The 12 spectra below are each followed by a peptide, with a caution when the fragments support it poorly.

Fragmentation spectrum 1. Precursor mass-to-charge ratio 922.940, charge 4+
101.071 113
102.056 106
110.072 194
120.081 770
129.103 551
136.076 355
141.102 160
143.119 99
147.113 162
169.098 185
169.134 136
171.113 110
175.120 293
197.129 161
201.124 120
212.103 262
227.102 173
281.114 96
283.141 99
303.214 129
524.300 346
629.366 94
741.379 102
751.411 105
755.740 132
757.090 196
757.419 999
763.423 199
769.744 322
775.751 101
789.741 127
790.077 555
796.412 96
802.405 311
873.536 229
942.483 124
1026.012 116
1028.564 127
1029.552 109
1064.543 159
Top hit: unidentified
Precursor neutral mass: 3687.731 Da

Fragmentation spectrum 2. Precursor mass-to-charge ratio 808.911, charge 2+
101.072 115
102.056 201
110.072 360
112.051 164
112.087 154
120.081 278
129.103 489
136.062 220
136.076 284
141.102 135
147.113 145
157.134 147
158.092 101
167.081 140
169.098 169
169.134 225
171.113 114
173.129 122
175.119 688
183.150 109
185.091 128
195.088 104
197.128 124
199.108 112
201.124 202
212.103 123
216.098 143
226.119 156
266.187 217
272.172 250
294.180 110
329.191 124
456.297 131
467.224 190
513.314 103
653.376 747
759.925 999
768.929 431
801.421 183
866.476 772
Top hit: SIVRQS(+79.97)PPPITGER, 80% / anything else, 20%
Precursor neutral mass: 1615.807 Da
Annotated peaks: y1 = 175.119, y8 = 866.476, b2 = 201.124, b4 = 456.297, y1-NH3 = 158.092, b6-H3PO4 = 653.376, a2 = 173.129, precursor-H3PO4(2+) = 759.925, Imm-Q = 101.072, Imm-E = 102.056, Imm-R-NH3 = 112.087

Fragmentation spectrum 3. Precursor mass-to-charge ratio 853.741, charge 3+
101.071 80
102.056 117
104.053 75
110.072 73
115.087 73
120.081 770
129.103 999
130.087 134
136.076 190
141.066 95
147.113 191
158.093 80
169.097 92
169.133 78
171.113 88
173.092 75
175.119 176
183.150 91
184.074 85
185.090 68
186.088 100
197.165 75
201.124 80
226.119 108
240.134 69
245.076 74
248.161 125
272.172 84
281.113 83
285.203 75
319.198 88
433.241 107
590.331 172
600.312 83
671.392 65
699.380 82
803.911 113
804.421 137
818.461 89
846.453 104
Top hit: no confident match
Precursor neutral mass: 2558.201 Da

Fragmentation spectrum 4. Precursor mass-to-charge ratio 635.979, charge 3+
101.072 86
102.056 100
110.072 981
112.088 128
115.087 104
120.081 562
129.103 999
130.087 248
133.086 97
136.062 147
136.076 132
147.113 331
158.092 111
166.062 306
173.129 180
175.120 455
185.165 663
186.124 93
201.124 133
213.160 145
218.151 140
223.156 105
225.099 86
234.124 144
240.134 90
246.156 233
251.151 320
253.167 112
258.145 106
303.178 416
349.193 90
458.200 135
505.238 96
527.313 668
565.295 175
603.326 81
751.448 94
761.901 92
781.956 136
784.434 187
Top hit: IHGKLT(+79.97)PEKVDEEMAK as its M+1 isotope, 65% / anything else, 35%
Precursor neutral mass: 1904.915 Da (M+1 peak)
Annotated peaks: y1 = 147.113, y2 = 218.151, y3 = 349.193, b2 = 251.151, y1-H2O = 129.103, y1-NH3 = 130.087, y2-NH3 = 201.124, a2 = 223.156, Imm-E = 102.056, Imm-H = 110.072

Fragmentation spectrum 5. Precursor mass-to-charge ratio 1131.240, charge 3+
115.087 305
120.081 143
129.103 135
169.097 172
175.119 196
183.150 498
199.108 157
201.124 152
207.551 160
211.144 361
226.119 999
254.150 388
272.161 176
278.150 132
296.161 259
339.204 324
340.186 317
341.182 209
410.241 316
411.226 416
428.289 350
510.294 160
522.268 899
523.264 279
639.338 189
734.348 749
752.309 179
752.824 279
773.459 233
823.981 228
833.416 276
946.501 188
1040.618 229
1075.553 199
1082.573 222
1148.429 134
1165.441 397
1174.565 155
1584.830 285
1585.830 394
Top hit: ASLLS(+79.97)PGPTADGHDASSVPPTPITPVAPFTPAIK as its M+2 isotope, 25% / ASLLSPGPTADGHDASS(+79.97)VPPTPITPVAPFTPAIK as its M+2 isotope, 10% / ASLLSPGPTADGHDAS(+79.97)SVPPTPITPVAPFTPAIK as its M+2 isotope, 10% / ASLLSPGPT(+79.97)ADGHDASSVPPTPITPVAPFTPAIK as its M+2 isotope, 5% / anything else, 50%
These differ only in where the modification sits.
Precursor neutral mass: 3390.698 Da (M+2 peak)
Annotated peaks for the first candidate: y4 = 428.289, y7 = 773.459, y10 = 1040.618, y16(2+) = 823.981, b3 = 272.161, y1-H2O = 129.103, b3-H2O = 254.150, Imm-F = 120.081

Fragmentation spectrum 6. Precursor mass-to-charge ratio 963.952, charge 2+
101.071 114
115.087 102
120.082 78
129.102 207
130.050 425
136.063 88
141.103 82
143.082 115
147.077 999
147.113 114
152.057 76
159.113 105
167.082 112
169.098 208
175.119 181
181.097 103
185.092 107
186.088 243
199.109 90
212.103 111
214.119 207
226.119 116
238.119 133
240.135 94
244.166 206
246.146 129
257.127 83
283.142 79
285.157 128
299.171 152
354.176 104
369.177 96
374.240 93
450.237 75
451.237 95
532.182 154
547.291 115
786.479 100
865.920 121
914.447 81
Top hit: GQLMASAATT(+79.97)PSSPTISVQ, 15% / GQLMASAATTPSS(+79.97)PTISVQ, 10% / anything else, 75%
These differ only in where the modification sits.
Precursor neutral mass: 1925.889 Da
Annotated peaks for the first candidate: y1 = 147.077, y2 = 246.146, b2 = 186.088, b3 = 299.171, y1-NH3 = 130.050, b10-H3PO4 = 914.447, int PSSP = 369.177, Imm-Q = 101.071

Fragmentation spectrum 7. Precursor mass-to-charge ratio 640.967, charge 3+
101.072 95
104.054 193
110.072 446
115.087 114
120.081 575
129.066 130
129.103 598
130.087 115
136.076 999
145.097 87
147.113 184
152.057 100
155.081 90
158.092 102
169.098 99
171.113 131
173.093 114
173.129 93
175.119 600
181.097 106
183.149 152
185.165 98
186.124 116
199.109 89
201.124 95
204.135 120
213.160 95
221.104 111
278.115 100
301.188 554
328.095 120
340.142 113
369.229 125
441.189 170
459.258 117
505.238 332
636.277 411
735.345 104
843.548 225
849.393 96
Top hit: KKSS(+79.97)PM(+15.99)MPTFMVSAPGK as its M+1 isotope, 20% / KKSSPMMPT(+79.97)FM(+15.99)VSAPGK as its M+1 isotope, 20% / KKSSPMM(+15.99)PT(+79.97)FMVSAPGK as its M+1 isotope, 15% / KKSSPM(+15.99)MPT(+79.97)FMVSAPGK as its M+1 isotope, 15% / anything else, 30%
These differ only in where the modification sits.
Precursor neutral mass: 1919.879 Da (M+1 peak)
Annotated peaks for the first candidate: y1 = 147.113, y2 = 204.135, y3 = 301.188, y5 = 459.258, b2(2+) = 129.103, y1-NH3 = 130.087, y2-H2O = 186.124, Imm-M = 104.054, Imm-F = 120.081

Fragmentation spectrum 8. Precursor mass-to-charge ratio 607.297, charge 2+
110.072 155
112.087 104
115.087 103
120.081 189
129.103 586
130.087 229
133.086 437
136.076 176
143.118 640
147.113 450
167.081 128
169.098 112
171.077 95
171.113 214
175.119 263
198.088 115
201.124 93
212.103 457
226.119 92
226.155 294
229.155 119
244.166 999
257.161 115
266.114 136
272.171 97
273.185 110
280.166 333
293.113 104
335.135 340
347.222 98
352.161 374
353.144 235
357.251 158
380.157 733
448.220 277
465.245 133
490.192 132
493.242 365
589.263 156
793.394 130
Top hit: AVS(+79.97)QYEVLPK, 60% / AVSQY(+79.97)EVLPK, 5% / anything else, 35%
These differ only in where the modification sits.
Precursor neutral mass: 1212.579 Da
Annotated peaks for the first candidate: y1 = 147.113, y2 = 244.166, y3 = 357.251, b2 = 171.113, y1-H2O = 129.103, y1-NH3 = 130.087, y2-H2O = 226.155, a2 = 143.118, Imm-Y = 136.076

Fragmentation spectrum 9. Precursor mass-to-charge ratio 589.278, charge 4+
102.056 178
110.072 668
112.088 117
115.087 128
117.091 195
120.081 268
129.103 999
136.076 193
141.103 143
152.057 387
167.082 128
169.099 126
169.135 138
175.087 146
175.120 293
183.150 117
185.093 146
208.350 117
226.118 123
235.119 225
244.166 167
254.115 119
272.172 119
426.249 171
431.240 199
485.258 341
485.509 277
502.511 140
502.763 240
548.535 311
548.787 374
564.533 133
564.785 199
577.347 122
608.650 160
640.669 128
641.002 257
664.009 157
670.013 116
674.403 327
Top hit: unassigned
Precursor neutral mass: 2353.083 Da

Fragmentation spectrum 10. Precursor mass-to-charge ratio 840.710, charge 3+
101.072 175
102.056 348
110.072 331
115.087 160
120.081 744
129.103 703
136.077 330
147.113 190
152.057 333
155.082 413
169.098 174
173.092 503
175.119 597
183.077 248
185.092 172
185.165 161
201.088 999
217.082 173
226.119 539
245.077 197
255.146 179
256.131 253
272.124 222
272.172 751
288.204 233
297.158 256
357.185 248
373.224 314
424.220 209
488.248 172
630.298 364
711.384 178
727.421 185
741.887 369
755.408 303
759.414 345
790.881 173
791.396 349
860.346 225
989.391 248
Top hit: none found
Precursor neutral mass: 2519.108 Da

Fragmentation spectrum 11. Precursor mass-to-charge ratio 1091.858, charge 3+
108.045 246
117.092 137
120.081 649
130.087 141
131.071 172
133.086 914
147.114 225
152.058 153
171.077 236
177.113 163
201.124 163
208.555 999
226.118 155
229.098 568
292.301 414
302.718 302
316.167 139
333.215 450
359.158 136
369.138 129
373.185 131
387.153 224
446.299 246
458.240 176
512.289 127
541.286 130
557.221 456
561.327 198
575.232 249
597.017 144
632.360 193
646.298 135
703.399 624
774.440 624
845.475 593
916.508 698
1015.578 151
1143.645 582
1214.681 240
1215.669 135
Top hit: STSEST(+79.97)PTPTTPAFAATATSAAGAVAAAAADLSVK as its M+1 isotope, 20% / STSESTPT(+79.97)PTTPAFAATATSAAGAVAAAAADLSVK as its M+1 isotope, 15% / STSESTPTPTT(+79.97)PAFAATATSAAGAVAAAAADLSVK as its M+1 isotope, 15% / S(+79.97)TSESTPTPTTPAFAATATSAAGAVAAAAADLSVK as its M+1 isotope, 5% / anything else, 45%
These differ only in where the modification sits.
Precursor neutral mass: 3272.552 Da (M+1 peak)
Annotated peaks for the first candidate: y1 = 147.114, y3 = 333.215, y4 = 446.299, y5 = 561.327, y6 = 632.360, y7 = 703.399, y8 = 774.440, y9 = 845.475, y10 = 916.508, y11 = 1015.578, y13 = 1143.645, y14 = 1214.681, y1-NH3 = 130.087, b2-H2O = 171.077, b4-H2O = 387.153, b6-H3PO4 = 575.232, int LS = 201.124, int PAF = 316.167, int PAFAA = 458.240, Imm-F = 120.081

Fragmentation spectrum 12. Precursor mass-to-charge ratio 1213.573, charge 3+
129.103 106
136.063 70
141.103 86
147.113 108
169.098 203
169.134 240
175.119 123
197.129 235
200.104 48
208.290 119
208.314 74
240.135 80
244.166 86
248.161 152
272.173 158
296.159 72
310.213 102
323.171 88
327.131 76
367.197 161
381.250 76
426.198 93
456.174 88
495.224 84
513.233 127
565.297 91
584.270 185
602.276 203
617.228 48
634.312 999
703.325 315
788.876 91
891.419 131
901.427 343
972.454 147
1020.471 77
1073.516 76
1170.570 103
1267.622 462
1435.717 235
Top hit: SLGDASAPATS(+79.97)PTPDSGSPVIAAAPAPPTAPTPNDETK as its M+2 isotope, 35% / SLGDASAPATSPTPDSGS(+79.97)PVIAAAPAPPTAPTPNDETK as its M+2 isotope, 25% / SLGDASAPATSPT(+79.97)PDSGSPVIAAAPAPPTAPTPNDETK as its M+2 isotope, 15% / SLGDASAPAT(+79.97)SPTPDSGSPVIAAAPAPPTAPTPNDETK as its M+2 isotope, 5% / anything else, 20%
These differ only in where the modification sits.
Precursor neutral mass: 3637.697 Da (M+2 peak)
Annotated peaks for the first candidate: y1 = 147.113, y2 = 248.161, y6 = 703.325, y8 = 901.427, y9 = 972.454, y10 = 1073.516, y11 = 1170.570, y12 = 1267.622, y12(2+) = 634.312, y14 = 1435.717, b7 = 602.276, y1-H2O = 129.103, b3-H2O = 240.135, b5-H2O = 426.198, b6-H2O = 513.233, b7-H2O = 584.270, int AP-CO = 141.103, int AP = 169.098, int PV-CO = 169.134, int PV = 197.129, int PTP = 296.159, int PVI = 310.213, int PND = 327.131, int APPT = 367.197, int PVIA = 381.250, int PNDE = 456.174, int PPTAPT = 565.297

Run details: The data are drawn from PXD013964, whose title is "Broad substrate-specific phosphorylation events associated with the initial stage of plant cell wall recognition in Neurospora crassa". The material is from Neurospora crassa. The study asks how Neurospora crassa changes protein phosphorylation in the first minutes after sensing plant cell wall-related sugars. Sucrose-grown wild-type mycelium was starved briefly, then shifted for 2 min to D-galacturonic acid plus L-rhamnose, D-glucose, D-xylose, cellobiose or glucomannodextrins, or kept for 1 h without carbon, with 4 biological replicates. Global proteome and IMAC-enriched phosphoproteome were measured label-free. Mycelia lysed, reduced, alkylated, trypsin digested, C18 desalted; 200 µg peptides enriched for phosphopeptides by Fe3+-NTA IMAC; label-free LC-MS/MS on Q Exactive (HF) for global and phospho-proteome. The proteins were cleaved with trypsin.